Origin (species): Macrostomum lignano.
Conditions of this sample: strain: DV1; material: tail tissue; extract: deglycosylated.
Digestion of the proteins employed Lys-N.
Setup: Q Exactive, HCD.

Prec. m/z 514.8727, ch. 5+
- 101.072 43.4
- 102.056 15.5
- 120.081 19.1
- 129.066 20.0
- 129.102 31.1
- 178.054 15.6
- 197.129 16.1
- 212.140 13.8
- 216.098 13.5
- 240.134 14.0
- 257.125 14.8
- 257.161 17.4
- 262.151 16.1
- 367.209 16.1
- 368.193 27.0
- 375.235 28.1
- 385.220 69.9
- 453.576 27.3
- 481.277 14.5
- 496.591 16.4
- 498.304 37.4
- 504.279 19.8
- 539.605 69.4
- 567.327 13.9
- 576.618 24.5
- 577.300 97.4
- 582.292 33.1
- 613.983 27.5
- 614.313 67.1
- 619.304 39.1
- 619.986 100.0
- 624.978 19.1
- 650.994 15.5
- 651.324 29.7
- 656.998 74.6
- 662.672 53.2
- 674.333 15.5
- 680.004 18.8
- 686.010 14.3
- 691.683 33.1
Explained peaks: 375.235 (y3), 504.279 (y4), 619.304 (y5), 453.576 (y11^3+), 496.591 (y12^3+), 539.605 (y13^3+), 577.300 (y14^3+), 619.986 (y15^3+), 662.672 (y16^3+), 691.683 (y17^3+), 257.161 (b2), 385.220 (b3), 498.304 (b4), 240.134 (b2-17), 367.209 (b3-18), 368.193 (b3-17), 481.277 (b4-17), 567.327 (b5-18), 216.098 (internal-SQ), 257.125 (internal-QQ), 101.072 (imm(Q)), 102.056 (imm(E))
ID: KQQLSQQLEEARRNLEDESRL
Confidence: very high
Also possible: none in contention
Modifications: none
Calculated mass: 2569.3208 Da
Precursor error: +2.4 ppm
Bonds covered: 12 of 20
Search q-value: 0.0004
Precursor neutral mass: 2569.327 Da